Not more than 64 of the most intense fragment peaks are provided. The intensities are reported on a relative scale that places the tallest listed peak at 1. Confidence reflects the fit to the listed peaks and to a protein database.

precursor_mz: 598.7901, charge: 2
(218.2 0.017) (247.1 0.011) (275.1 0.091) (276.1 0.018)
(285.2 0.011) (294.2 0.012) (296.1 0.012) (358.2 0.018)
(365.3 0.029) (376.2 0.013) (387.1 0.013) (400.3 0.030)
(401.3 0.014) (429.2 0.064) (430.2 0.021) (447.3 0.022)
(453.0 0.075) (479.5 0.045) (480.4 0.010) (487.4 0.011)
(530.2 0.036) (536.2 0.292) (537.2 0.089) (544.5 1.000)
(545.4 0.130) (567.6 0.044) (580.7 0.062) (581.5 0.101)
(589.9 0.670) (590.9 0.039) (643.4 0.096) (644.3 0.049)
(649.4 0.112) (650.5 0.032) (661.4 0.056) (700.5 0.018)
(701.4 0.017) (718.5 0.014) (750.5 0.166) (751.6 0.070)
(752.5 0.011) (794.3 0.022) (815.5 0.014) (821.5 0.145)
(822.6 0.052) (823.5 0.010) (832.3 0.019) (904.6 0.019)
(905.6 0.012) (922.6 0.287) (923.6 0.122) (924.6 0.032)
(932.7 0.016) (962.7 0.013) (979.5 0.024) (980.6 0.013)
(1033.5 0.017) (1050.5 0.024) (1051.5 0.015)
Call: [Carbamidomethyl]-GC[Carbamidomethyl]TATLGNFAK (favoured)
Peak annotations:
m/z 365.3: y3
m/z 479.5: y4
m/z 536.2: y5
m/z 649.4: y6
m/z 750.5: y7
m/z 821.5: y8
m/z 922.6: y9
m/z 275.1: b2
m/z 447.3: b4
m/z 661.4: b6
m/z 979.5: b9
m/z 1050.5: b10
m/z 453.0: y9-H2O 2+
m/z 429.2: b4-H2O
m/z 530.2: b5-H2O
m/z 643.4: b6-H2O
m/z 589.9: precursor-H2O 2+
m/z 480.4: y4 M+1
m/z 537.2: y5 M+1
m/z 644.3: b6-H2O M+1
m/z 650.5: y6 M+1
m/z 751.6: y7 M+1
m/z 822.6: y8 M+1
m/z 923.6: y9 M+1
m/z 980.6: b9 M+1
m/z 1051.5: b10 M+1

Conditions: The study covers Homo sapiens and Mus musculus. Experimental condition: method: CID, ion trap MS/MS peak list (MaxQuant). The digesting enzyme was trypsin. Low-resolution MS/MS; allow 0.5 m/z on fragment masses.